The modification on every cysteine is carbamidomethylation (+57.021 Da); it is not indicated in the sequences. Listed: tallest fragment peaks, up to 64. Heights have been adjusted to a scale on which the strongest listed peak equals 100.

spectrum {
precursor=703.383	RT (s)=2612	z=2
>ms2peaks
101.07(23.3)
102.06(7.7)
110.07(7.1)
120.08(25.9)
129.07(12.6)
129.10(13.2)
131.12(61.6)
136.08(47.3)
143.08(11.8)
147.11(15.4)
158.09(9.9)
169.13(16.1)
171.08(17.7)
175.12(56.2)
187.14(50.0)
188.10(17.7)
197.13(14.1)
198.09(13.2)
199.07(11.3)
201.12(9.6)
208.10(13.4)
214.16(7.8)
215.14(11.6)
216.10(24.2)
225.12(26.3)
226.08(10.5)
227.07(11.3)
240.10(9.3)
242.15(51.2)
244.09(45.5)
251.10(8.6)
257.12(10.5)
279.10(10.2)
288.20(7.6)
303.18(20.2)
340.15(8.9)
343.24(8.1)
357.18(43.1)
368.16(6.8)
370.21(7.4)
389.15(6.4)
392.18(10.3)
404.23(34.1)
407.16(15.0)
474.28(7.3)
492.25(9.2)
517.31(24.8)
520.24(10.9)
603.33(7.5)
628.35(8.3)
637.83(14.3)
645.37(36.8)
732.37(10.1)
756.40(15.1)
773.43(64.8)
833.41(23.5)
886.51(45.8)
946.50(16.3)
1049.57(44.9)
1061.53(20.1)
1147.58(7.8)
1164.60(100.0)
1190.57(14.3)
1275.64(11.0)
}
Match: IQDYLQQLTGAR
Confidence: 0.99
Theoretical neutral mass: 1404.7361 Da
Share of listed intensity explained: 70%
Bonds covered: 9 of 11
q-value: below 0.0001
Observed mass: 1404.751 Da
Matched peaks: 101.07 imm(Q), 129.07 internal GA, 136.08 imm(Y), 158.09 y1-NH3+, 175.12 y1+, 187.14 internal LT-CO, 197.13 internal LT-H2O, 214.16 a2+, 215.14 internal LT, 216.10 internal QD-CO, 225.12 b2-NH3+, 242.15 b2+, 244.09 internal QD, 251.10 internal DY-CO, 257.12 internal QQ, 279.10 internal DY, 303.18 y3+, 340.15 b3-NH3+, 357.18 b3+, 370.21 internal LQQ, 392.18 internal DYL, 404.23 y4+, 407.16 internal QDY, 492.25 a4+, 517.31 y5+, 520.24 b4+, 628.35 y6-NH3+, 637.83 y11-H2O++, 645.37 y6+, 756.40 y7-NH3+, 773.43 y7+, 886.51 y8+, 1049.57 y9+, 1147.58 y10-NH3+, 1164.60 y10+, 1275.64 y11-NH3+

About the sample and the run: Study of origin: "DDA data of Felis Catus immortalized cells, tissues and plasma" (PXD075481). The material is from Felis catus. Resource study building a PeptideAtlas of the domestic cat proteome from immortalized feline cell lines, several tissues and serum using DDA proteomics. Tissues come from a single healthy cat, acquired as technical replicate runs; the aim is identification coverage, not comparison between groups. Sample details: material: brain tissue; health: healthy. The protease used was trypsin. Run on Q Exactive HF, fragmented with HCD.